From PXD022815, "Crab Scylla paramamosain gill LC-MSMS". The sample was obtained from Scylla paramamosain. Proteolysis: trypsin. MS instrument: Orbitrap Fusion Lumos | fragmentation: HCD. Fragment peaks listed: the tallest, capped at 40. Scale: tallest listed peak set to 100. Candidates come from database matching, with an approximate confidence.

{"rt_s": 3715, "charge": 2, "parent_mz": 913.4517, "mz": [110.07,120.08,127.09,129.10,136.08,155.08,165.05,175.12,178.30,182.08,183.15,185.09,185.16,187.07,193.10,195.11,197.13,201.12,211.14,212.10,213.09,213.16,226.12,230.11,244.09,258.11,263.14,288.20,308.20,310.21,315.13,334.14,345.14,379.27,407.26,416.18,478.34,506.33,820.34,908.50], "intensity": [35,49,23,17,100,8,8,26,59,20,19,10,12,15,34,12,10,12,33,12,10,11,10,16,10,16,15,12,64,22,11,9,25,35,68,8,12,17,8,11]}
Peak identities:
  120.08 Imm-F
  136.08 Imm-Y
  182.08 y(1)
  212.10 b(2)-H2O
  213.09 b(2)-NH3
  230.11 b(2)
  258.11 int(DAA)
  308.20 int(PPL)
  310.21 int(PLV)
  315.13 int(QDA)
  334.14 int(GEF)
  345.14 b(3)
  407.26 int(VPPL)
  416.18 b(4)
  506.33 int(PPLVV)
  820.34 b(8)
ID: TQDAAGEFVPPLVVGYY (0.65)
Neutral mass: 1824.889 Da